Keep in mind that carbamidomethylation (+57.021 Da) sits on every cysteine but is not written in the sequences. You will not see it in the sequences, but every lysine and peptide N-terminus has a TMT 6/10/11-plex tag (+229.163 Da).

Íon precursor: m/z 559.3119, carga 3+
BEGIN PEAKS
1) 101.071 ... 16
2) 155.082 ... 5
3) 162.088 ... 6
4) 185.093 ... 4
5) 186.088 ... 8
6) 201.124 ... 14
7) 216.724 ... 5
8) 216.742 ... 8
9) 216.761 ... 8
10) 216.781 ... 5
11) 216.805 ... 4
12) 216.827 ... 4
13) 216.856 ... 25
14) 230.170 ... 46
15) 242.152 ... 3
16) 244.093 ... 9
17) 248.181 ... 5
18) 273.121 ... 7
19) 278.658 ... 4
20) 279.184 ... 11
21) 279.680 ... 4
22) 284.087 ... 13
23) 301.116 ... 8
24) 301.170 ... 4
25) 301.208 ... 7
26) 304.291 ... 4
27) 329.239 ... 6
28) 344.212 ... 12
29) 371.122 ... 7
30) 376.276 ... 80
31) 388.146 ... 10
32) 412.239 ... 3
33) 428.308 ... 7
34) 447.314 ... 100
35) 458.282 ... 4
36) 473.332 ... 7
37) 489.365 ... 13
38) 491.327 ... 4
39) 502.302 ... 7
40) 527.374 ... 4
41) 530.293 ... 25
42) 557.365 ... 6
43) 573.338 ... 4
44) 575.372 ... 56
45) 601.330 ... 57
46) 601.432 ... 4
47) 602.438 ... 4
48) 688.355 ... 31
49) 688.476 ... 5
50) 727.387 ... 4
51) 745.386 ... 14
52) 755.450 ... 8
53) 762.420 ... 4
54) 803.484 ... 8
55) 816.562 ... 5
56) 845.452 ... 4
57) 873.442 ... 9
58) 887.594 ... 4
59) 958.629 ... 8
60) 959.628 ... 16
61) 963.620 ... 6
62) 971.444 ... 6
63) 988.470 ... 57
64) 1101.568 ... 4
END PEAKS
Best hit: NWASGQDLQAK - almost certain
Chemical formula: C68[13C]8H120N18[15N]2O22; Calculated monoisotopic mass: 1674.9095 Da; Backbone bonds with an ion: 9 of 10; Observed mass: 1674.914 Da
What each peak is: y1 376.276; y2 447.314; y3 575.372; y5 803.484; b1 344.212; b2 530.293; b3 601.330; b5 745.386; b6 873.442; b7 988.470; y3-H2O 557.365; y3-NH3++ 279.680; b7-NH3 971.444; a2 502.302; a3 573.338; a6 845.452; GQ internal 186.088; LQ internal 242.152; QD internal 244.093; SGQ internal 273.121; GQD internal 301.116; SGQD internal 388.146; imm. Q 101.071; cleaved tag 230.170

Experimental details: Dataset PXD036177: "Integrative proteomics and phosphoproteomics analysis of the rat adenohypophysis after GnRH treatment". The sample was obtained from Rattus norvegicus. Recorded for this sample: material: adenohypophysis; multiplexed conditions: negative control and GnRH (gonadorelin) treated. The sample was digested using trypsin. MS2 spectra: HCD, acquired on Q Exactive HF.